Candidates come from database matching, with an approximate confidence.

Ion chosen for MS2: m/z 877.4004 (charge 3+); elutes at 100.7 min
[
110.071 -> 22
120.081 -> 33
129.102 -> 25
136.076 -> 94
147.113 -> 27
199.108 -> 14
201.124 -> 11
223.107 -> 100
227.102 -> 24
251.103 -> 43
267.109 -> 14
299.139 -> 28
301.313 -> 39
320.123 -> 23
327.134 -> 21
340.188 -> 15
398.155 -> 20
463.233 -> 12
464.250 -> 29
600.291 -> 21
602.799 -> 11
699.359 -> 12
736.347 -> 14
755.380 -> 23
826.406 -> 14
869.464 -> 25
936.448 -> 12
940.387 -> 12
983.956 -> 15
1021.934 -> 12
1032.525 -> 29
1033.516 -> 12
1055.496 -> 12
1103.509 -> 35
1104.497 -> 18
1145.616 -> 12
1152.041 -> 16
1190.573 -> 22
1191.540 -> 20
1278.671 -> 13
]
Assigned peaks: 147.11 (y1 +K) | 463.23 (y4 +QGM) | 600.29 (y5 +H) | 699.36 (y6 +V) | 869.46 (y8 +GL) | 1032.53 (y9 +Y) | 1145.62 (y10 +L) | 1103.51 (y20++) | 251.10 (b2 +SY) | 129.10 (y1-H2O) | 320.12 (b3-H2O) | 223.11 (a2) | 199.11 (internal PT) | 201.12 (internal SL) | 110.07 (imm H) | 120.08 (imm F) | 136.08 (imm Y)
Sequence: SYSSPTFCDHCGSLLYGLVHQGMK, strong
Formula: C115H172N30O35S3; Explained intensity: 56%; Cleavages seen: 9 of 23; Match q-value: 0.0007; Source protein: Protein kinase C gamma type (Prkcg, P63318); Organism: Mus musculus; Peptide ends: one end was not made by the enzyme; Order taken from the database: S1-Y2, P5-L14, G17-L18, Q21-M23

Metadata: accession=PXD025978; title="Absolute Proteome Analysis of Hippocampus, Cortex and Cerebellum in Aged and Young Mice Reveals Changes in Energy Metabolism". Organism: Mus musculus. Recorded for this sample: strain: C57BL/10J; extract: SDS lysate, MED FASP LysC and trypsin digest. Protease: trypsin. Acquisition details: instrument Q Exactive HF, fragmentation HCD.